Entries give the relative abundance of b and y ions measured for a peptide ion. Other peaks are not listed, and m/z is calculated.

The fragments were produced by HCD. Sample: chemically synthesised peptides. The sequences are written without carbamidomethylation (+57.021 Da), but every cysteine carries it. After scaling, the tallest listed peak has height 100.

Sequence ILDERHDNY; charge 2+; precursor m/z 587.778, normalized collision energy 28
182.081 5 y1+
227.175 25 b2+
296.124 13 y2+
342.202 9 b3+
352.659 1 y5++
382.706 1 b6++
411.151 3 y3+
417.180 10 y6++
440.220 14 b7++
471.245 1 b4+
474.694 20 y7++
497.241 64 b8++
531.236 62 y8++
548.210 6 y4+
627.346 8 b5+
704.311 9 y5+
764.405 12 b6+
833.354 21 y6+
879.432 24 b7+
948.381 100 y7+
993.475 4 b8+
1061.465 29 y8+

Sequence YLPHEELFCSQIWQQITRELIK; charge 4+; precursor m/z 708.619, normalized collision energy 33
147.113 32 y1+
187.144 2 y3++
260.197 20 y2+
277.155 27 b2+
373.281 10 y3+
385.179 5 b6++
441.721 6 b7++
500.811 7 y8++
502.324 3 y4+
511.266 3 b4+
515.256 9 b8++
564.840 17 y9++
595.271 4 b9++
601.658 5 y14+++
650.680 4 y15+++
657.880 100 y10++
714.422 74 y11++
759.472 11 y6+
769.352 38 b6+
778.451 34 y12++
820.090 21 y19+++
821.967 96 y13++
852.441 43 y20+++
872.556 10 y7+
882.436 65 b7+
901.983 69 y14++
916.427 5 b14++
975.517 18 y15++
1000.615 18 y8+
1029.504 38 b8+
1032.059 7 y16++
1096.580 6 y17++
1161.102 13 y18++
1189.535 4 b9+
1276.567 3 b10+
1314.753 11 y10+
1427.837 4 y11+

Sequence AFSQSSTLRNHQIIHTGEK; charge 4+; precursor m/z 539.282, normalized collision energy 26
147.113 2 y1+
219.113 11 b2+
276.155 1 y2+
306.145 1 b3+
333.177 1 y3+
342.687 1 y6++
434.225 1 y4+
463.259 1 y8++
490.920 1 b13+++
521.235 1 b5+
545.297 3 y14+++
571.283 3 y5+
574.301 9 b15+++
574.308 9 y15+++
615.305 1 b11++
616.994 6 y16+++
646.005 100 y17+++
666.860 1 y11++
684.367 2 y6+
695.027 7 y18+++
723.402 1 y12++
773.926 1 y13++
797.452 2 y7+
817.442 3 y14++
860.948 11 b15++
860.958 11 y15++
925.510 1 y8+

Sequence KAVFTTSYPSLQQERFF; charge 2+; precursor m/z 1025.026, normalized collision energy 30
200.139 7 b2+
299.208 27 b3+
446.276 23 b4+
469.256 10 y3+
547.324 13 b5+
576.296 2 y9++
598.298 6 y4+
648.372 9 b6+
657.828 2 y10++
726.357 9 y5+
735.404 12 b7+
854.416 10 y6+
868.952 6 b15++
898.467 27 b8+
942.486 5 b16++
960.978 2 y16++
967.500 4 y7+
1054.532 7 y8+
1151.584 100 y9+
1195.636 2 b11+
1314.648 19 y10+
1323.694 2 b12+
1401.680 17 y11+
1502.727 13 y12+
1603.775 6 y13+

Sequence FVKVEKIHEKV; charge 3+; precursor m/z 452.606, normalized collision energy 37
118.086 29 y1+
246.181 62 y2+
247.144 19 b2+
256.645 13 y4++
375.224 28 y3+
377.235 8 y6++
441.756 13 y7++
474.307 18 b4+
491.290 16 y8++
512.283 100 y4+
555.338 26 y9++
625.367 27 y5+
753.462 27 y6+
882.504 73 y7+
981.573 40 y8+
981.588 40 b8+